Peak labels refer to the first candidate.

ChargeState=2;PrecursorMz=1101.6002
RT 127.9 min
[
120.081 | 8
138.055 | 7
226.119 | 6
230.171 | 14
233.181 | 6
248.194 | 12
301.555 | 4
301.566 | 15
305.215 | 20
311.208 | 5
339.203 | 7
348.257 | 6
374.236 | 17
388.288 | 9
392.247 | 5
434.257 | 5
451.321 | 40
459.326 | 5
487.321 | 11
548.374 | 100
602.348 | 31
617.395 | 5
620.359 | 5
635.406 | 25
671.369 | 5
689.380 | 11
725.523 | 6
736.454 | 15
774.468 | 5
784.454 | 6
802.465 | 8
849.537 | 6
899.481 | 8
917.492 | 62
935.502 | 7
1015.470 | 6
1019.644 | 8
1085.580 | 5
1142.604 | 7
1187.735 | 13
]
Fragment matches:
ion	m/z
y2	548.374
b6-H3PO4	917.492
y1	451.321
b3-H2O	602.348
y3	635.406
whole tag	305.215
y4	736.454
y9	1187.735
b4-H3PO4	689.380
b2-H2O	487.321
b5-H3PO4	802.465
y7	1019.644
b9-H3PO4	1142.604
internal PAGL	339.203
internal PAG	226.119
y5	849.537
b6	1015.470
b3	620.359
b1	392.247
y3-H2O	617.395
b8-H3PO4	1085.580
Putative IDs:
1. (tmtpro)-SLDS(ph)LDPAGLLTSPK(tmtpro), probability 65%
2. (tmtpro)-S(ph)LDSLDPAGLLTSPK(tmtpro), probability 35%
Protein match: Disks large-associated protein 1 (Dlgap1, Q9D415)
Protein positions: 425-439

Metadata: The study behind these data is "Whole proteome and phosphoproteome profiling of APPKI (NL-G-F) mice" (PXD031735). Material from Mus musculus was analysed. Protease for the digest: trypsin. The peptide ions were fragmented by HCD; the mass spectrometer was Q Exactive HF.